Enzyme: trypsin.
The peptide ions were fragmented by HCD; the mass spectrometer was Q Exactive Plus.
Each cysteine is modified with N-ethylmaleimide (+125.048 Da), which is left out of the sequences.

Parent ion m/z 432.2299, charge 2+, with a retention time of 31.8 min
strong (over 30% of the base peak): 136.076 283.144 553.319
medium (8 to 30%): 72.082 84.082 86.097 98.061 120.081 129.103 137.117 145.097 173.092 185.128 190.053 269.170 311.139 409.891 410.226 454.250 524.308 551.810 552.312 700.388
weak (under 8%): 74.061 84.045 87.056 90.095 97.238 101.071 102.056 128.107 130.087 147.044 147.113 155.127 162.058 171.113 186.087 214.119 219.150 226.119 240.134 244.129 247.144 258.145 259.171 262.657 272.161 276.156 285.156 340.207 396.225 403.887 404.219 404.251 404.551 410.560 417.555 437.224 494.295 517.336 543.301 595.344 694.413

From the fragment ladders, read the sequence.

The precursor's neutral mass is 862.445 Da, given m/z 432.2299 and charge 2+.

y ions read from the C-terminal end; the starting point is water plus a proton (19.018):
y1 155.127: +136.109 = K(+8.01)
y2 269.170: +114.043 = N
y3 340.207: +71.037 = A
y4 454.250: +114.043 = N
y5 553.319: +99.069 = V
y6 700.388: +147.069 = F
Whole peptide (MH+) minus the last y ion: 163.06 = Y

YFVNANK[Label:13C(6)15N(2)] is the matched peptide, and its calculated mass is 862.443 Da.

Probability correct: 99%
Peaks accounted for: 155.127 (y1 +K[Label:13C(6)15N(2)]) | 269.170 (y2 +N) | 340.207 (y3 +A) | 454.250 (y4 +N) | 553.319 (y5 +V) | 700.388 (y6 +F) | 311.139 (b2 +YF) | 137.117 (y1-18) | 437.224 (y4-17) | 283.144 (a2) | 186.087 (internal NA) | 214.119 (internal VN) | 219.150 (internal FV-28) | 247.144 (internal FV) | 285.156 (internal VNA) | 72.082 (immonium V) | 87.056 (immonium N) | 120.081 (immonium F) | 136.076 (immonium Y)